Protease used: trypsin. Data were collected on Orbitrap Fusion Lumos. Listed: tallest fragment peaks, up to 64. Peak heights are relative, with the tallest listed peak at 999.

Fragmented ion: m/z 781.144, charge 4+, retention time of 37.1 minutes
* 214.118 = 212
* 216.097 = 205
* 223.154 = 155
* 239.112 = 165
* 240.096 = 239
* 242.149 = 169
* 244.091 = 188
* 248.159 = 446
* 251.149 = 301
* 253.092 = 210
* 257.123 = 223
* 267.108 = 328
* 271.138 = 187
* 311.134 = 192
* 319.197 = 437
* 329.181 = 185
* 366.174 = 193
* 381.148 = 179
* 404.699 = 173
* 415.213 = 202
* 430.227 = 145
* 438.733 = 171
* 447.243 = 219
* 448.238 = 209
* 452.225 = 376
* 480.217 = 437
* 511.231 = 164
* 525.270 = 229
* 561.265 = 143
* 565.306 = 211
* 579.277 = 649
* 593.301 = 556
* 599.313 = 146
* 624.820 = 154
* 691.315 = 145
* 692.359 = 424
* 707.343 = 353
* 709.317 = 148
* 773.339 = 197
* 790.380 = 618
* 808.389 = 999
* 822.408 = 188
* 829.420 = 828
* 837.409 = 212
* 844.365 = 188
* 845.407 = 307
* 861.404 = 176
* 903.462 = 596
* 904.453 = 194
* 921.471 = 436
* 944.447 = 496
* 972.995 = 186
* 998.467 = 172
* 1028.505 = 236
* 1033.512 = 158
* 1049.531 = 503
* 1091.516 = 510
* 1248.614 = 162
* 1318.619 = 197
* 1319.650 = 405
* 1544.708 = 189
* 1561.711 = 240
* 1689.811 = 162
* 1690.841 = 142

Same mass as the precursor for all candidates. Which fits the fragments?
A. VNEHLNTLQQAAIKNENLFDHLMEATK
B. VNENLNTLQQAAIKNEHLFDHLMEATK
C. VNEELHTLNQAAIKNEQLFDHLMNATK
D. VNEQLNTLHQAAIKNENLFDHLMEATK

Answer: A

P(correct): 0.99
Ion assignments: 248.159 is y2, 319.197 is y3, 448.238 is y4, 579.277 is y5, 692.359 is y6, 829.420 is y7, 415.213 is y7^2+, 944.447 is y8, 1091.516 is y9, 1561.711 is y13, 1689.811 is y14, 845.407 is y14^2+, 972.995 is y17^2+, 214.118 is b2, 480.217 is b4, 593.301 is b5, 707.343 is b6, 808.389 is b7, 404.699 is b7^2+, 921.471 is b8, 1049.531 is b9, 525.270 is b9^2+, 624.820 is b11^2+, 430.227 is y4-H2O, 561.265 is y5-H2O, 1544.708 is y13-NH3, 1028.505 is y18-NH3^2+, 790.380 is b7-H2O, 903.462 is b8-H2O, 904.453 is b8-NH3, 452.225 is a4, 565.306 is a5, 216.097 is internal NT, 223.154 is internal HL-CO, 239.112 is internal EH-CO, 242.149 is internal LQ, 244.091 is internal NE, 251.149 is internal HL, 253.092 is internal DH, 257.123 is internal QQ, 267.108 is internal EH, 271.138 is internal QAA, 329.181 is internal LNT, 366.174 is internal DHL, 381.148 is internal NEH, 511.231 is internal HLME